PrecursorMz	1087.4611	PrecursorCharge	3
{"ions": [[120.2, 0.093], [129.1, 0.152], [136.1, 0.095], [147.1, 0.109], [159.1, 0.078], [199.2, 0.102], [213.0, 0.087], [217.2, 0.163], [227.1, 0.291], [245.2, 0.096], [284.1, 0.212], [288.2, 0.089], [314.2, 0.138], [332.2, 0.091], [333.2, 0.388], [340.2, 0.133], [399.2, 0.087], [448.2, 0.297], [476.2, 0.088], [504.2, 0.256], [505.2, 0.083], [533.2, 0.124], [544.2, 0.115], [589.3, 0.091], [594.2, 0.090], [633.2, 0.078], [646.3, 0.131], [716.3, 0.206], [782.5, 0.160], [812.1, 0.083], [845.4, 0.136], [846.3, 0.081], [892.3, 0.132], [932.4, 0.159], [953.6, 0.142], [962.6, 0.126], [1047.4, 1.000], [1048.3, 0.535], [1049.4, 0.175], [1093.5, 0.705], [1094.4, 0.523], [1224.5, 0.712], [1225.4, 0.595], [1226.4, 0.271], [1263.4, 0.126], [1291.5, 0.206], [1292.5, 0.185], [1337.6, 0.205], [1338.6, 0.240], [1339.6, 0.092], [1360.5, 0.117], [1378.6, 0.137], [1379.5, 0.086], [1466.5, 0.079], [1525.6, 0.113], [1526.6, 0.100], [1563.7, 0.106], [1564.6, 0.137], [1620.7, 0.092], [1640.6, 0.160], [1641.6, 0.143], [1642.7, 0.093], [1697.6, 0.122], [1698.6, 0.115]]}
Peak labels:
m/z 147.1: y1
m/z 333.2: y2
m/z 448.2: y3
m/z 1224.5: y11
m/z 1337.6: y12
m/z 1466.5: y13
m/z 1563.7: y14
m/z 782.5: y14++
m/z 1620.7: y15
m/z 288.2: b2
m/z 504.2: b4
m/z 716.3: b6
m/z 845.4: b7
m/z 932.4: b8
m/z 1047.4: b9
m/z 1291.5: b11
m/z 646.3: b11++
m/z 1378.6: b12
m/z 1525.6: b13
m/z 1640.6: b14
m/z 1697.6: b15
m/z 962.6: b17++
m/z 129.1: y1-H2O
m/z 544.2: y4-NH3
m/z 1360.5: b12-H2O
m/z 953.6: b17-H2O++
m/z 476.2: a4
m/z 120.2: immonium F
m/z 159.1: immonium W
m/z 505.2: b4 isotope
m/z 846.3: b7 isotope
m/z 1048.3: b9 isotope
m/z 1225.4: y11 isotope
m/z 1292.5: b11 isotope
m/z 1379.5: b12 isotope
m/z 1526.6: b13 isotope
m/z 1641.6: b14 isotope
m/z 1698.6: b15 isotope
Plausible peptides:
- MRSEPDESDPFSFDGPEIM[Oxidation]GCT[Dehydrated]GCLIDWK: moderate, 75%
Neutral mass: 3259.361 Da

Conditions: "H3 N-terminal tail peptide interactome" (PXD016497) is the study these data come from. The sample originates from Xenopus laevis. Recorded for this sample: material: egg extract; extract: biotinylated H3.3 N-terminal tail peptide pull-down, streptavidin beads. Enzymatic digestion was performed using trypsin. Acquired on Orbitrap Fusion with HCD. Fragments were measured at unit resolution, so match them within 0.5 m/z.